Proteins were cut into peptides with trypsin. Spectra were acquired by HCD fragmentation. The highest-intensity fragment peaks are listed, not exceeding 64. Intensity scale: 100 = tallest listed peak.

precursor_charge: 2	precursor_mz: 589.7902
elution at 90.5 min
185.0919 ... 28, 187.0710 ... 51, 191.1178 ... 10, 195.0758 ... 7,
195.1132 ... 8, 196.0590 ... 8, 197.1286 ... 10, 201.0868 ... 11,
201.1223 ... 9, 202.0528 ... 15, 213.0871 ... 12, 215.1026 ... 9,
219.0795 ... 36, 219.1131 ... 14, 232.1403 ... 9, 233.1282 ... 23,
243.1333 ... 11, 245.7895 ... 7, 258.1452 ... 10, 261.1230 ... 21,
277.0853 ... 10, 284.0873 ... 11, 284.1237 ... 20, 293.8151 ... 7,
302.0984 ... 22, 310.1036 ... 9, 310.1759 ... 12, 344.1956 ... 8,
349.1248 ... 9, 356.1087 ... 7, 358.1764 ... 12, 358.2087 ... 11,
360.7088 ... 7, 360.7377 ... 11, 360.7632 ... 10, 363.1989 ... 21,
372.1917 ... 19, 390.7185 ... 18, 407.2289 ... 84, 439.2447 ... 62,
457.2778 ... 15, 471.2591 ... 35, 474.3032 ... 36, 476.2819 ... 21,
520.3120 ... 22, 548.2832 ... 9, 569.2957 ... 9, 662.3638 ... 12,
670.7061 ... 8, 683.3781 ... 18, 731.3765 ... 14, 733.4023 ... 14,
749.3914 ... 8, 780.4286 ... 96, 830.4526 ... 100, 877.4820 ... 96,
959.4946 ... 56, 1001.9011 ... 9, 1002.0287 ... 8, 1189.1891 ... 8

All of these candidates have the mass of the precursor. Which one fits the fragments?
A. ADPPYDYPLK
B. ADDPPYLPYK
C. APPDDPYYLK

Option B. Count of matched b and y ions: 3 for A, 10 for B and 1 for C.

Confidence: 99%
Identified fragments: b2 (187.0710), b3-H2O (284.0873), b3 (302.0984), y2 (310.1759), int. PPY (358.1764), y6^2 (390.7185), y3 (407.2289), y7^2 (439.2447), int. PPYL (471.2591), y4 (520.3120), y5 (683.3781), int. PPYLPY (731.3765), y6 (780.4286), y7 (877.4820)
Probably co-isolated: AM[Oxidation]EPAWITSR (2+, m/z 589.29): b2 (219.0795), y3 (363.1989), y4 (476.2819), y5 (662.3638), y6 (733.4023), y7 (830.4526), y8 (959.4946)